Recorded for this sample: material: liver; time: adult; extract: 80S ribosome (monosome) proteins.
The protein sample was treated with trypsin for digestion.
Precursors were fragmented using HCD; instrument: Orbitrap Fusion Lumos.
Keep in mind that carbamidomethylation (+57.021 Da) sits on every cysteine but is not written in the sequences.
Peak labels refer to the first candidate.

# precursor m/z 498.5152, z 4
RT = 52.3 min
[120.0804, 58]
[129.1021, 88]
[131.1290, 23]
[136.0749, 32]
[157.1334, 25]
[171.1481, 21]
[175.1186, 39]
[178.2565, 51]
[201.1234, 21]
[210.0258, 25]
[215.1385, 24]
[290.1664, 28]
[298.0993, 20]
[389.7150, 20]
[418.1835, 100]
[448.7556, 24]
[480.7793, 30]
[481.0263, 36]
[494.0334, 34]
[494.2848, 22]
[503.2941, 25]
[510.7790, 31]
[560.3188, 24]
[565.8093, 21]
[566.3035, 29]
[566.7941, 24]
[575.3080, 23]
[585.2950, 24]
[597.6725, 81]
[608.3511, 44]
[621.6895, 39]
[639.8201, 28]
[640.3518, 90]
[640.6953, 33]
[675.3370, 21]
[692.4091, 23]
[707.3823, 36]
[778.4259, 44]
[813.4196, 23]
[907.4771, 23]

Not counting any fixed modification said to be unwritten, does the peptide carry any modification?
Negative.

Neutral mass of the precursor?
Neutral mass = 4 × (m/z − 1.00728) = 1990.032 Da.

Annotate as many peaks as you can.
175.1186 = y1 +R, 560.3188 = y4 +QKE, 707.3823 = y5 +F, 778.4259 = y6 +A, 389.7150 = y6²⁺, 907.4771 = y7 +E, 510.7790 = y8²⁺ +L, 575.3080 = y9²⁺ +E, 639.8201 = y10²⁺ +E, 675.3370 = y11²⁺ +A, 566.3035 = y9-H2O²⁺, 566.7941 = y9-NH3²⁺, 171.1481 = a2, 120.0804 = Imm-F

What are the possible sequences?
VVKDLSAEELEAFQKER [99%]

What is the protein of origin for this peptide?
Large ribosomal subunit protein uL11m (Mrpl11, Q9CQF0), residues 155 to 171.